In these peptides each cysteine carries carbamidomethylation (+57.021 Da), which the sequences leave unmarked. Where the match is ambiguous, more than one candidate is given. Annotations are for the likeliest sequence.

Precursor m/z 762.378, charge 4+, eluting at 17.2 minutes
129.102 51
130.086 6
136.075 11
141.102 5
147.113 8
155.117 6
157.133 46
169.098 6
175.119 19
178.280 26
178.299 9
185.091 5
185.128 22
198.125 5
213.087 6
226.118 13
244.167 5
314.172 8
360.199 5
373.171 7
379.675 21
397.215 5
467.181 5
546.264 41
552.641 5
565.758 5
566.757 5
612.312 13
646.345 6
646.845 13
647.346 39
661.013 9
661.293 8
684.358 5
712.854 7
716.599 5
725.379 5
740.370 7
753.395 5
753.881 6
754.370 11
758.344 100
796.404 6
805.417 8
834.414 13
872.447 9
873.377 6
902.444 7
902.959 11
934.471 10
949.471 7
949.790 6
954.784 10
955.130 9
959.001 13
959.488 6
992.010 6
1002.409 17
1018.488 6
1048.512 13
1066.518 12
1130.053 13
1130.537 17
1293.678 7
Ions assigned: 175.119 y1 +R; 360.199 y3 +NA; 661.293 y6 +DGE; 758.344 y7 +P; 379.675 y7^2; 873.377 y8 +D; 1002.409 y9 +E; 565.758 y10^2 +K; 934.471 y17^2; 661.013 y18^3 +L; 1048.512 y19^2 +D; 1130.053 y20^2 +Y; 796.404 y21^3 +K; 954.784 y25^3; 185.128 b2 +AL; 314.172 b3 +E; 546.264 b5 +TM; 740.370 b13^2; 902.444 b16^2 +PLN; 959.001 b17^2 +I; 725.379 b19^3 +KE; 834.414 b22^3 +DPD; 397.215 b4-H2O; 157.133 a2; 185.091 int DP-CO; 213.087 int DP; 373.171 int KED; 136.075 immonium Y
Suggested sequence: ALETMNKYDLSGRPLNIKEDPDGENAR, almost certain, 99%
Mods: none
Protein match: Myelin expression factor 2 (Myef2, Q8C854)
Taxon: Mus musculus
Measured neutral mass: 3045.483 Da
Stretches of unproven order: A1-L2, T4-M5, S11-R13, P14-N16, G23-E24, N25-A26

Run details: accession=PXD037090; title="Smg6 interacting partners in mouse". Species of origin: Mus musculus. The study asks how the NMD endonuclease SMG6 acts in male germ cells and whether it links to the chromatoid body and the piRNA pathway. Testis lysates from adult mice were immunoprecipitated with anti-SMG6, anti-SMG7 or rabbit IgG control, and the bound proteins were identified by mass spectrometry. Adult mouse testis lysate in nondenaturing buffer; IP with anti-SMG6, anti-SMG7 or rabbit IgG on Dynabeads Protein G; washed; nanoLC (C18, 30 min gradient) Orbitrap MS with HCD data-dependent acquisition. Experimental condition: material: chromatoid body from testis; genotype: control (Smg6 floxed, Ngn3-Cre negative); extract: DDX4 immunoprecipitation (chromatoid body isolation). Enzyme: trypsin. These are HCD spectra acquired on LTQ Orbitrap Elite.